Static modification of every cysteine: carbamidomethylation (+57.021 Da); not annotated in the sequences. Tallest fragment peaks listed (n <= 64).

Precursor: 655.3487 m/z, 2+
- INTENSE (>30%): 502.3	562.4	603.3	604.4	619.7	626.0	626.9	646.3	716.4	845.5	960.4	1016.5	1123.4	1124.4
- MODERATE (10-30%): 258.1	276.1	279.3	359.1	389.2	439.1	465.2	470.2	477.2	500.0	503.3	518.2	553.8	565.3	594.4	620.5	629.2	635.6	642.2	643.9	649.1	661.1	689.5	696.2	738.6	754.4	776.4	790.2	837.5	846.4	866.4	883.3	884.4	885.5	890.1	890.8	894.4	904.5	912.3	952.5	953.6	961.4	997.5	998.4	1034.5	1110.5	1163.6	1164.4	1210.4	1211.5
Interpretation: VSYDELTLIEK (near certain, 99%)
Mods: none; Monoisotopic mass: 1308.6813 Da; Precursor error: +1.2 ppm; Intensity explained: 40%; Residues the ladder does not order: V1-S2
Assignments:
- y2-H2O, 258.1
- y2, 276.1
- y3, 389.2
- b4, 465.2
- y4, 502.3
- y4 isotope, 503.3
- y9++, 562.4
- y5, 603.3
- prec-H2O++, 646.3
- y6, 716.4
- y7, 845.5
- y7 isotope, 846.4
- y8, 960.4
- b9-H2O, 1016.5
- b9, 1034.5
- y9, 1123.4
- y9 isotope, 1124.4
- b10, 1163.6

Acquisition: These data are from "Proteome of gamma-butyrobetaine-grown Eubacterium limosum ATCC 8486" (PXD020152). The sample derives from Eubacterium limosum. Conditions of this sample: strain: ATCC 8486; genome: CP019962.1; material: cells; treatment: gamma-butyrobetaine as growth substrate; dose: 50 mM; medium: defined anaerobic low salt medium. The proteins underwent trypsin digestion. The experiment used Orbitrap Fusion as its mass spectrometer. MS2 resolution: low (0.5 m/z tolerance).